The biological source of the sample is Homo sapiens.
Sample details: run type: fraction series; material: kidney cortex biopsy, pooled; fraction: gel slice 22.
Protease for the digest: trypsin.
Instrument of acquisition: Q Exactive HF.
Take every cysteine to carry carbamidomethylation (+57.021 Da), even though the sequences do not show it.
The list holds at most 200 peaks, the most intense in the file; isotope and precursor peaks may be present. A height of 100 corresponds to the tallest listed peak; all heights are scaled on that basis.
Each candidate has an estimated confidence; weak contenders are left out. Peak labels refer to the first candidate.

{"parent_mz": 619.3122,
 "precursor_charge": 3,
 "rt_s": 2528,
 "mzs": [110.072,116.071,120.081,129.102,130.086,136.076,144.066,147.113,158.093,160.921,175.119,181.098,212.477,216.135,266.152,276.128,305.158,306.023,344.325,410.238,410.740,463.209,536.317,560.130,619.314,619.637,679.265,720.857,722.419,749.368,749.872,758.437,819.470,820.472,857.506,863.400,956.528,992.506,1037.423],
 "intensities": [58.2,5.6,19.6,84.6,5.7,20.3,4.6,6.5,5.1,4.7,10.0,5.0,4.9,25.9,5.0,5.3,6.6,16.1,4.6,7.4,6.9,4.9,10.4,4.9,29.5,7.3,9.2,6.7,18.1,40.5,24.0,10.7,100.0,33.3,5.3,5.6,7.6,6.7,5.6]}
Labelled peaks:
mz,ion
110.072,imm. H
116.071,a(1)
120.081,imm. F
144.066,b(1)
158.093,y(1)-NH3
175.119,y(1)
216.135,int SK
305.158,y(2)-NH3
410.238,y(7) 2+
410.740,y(7) 2+ M+1
536.317,y(4)
720.857,y(12) 2+
722.419,y(6)
749.368,y(13) 2+
749.872,y(13) 2+ M+1
819.470,y(7)
820.472,y(7) M+1
956.528,y(8)
Best candidate: [Acetyl]-TSKGPEEEHPSVTLFR
Certainty: high
Mass error: +1.9 ppm
Share of listed intensity explained: 61%
Bond coverage: 8 of 15
Source protein: Aminoacylase-1 (ACY1, Q03154)
Position in protein: 2-17
Species: Homo sapiens